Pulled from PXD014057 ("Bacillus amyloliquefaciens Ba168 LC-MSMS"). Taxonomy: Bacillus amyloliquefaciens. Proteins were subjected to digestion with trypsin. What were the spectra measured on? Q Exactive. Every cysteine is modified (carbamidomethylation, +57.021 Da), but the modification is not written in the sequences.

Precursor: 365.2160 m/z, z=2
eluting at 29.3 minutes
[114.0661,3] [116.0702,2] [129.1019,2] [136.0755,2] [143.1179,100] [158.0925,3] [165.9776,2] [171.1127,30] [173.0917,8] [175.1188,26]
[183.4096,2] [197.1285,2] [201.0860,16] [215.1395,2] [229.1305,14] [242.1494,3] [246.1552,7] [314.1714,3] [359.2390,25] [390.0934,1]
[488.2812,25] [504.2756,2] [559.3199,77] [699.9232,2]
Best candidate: GLAEIAR
Certainty: 99%
Also possible: nothing close
Theoretical neutral mass: 728.4181 Da
Precursor error: -0.9 ppm
Matched intensity: 94%
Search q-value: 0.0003
Source protein: Glycerol-3-phosphate dehydrogenase [NAD(P)+] (gpsA, A0AAP7TB19)
Residues: 219-225
Protein's organism: Bacillus amyloliquefaciens
Observed mass: 728.417 Da
Assigned peaks:
175.1188	y_1+
246.1552	y_2+
359.2390	y_3+
488.2812	y_4+
559.3199	y_5+
171.1127	b_2+
242.1494	b_3+
158.0925	y_1-NH3+
229.1305	y_2-NH3+
143.1179	a_2+
173.0917	int AE-CO
201.0860	int AE
314.1714	int LAE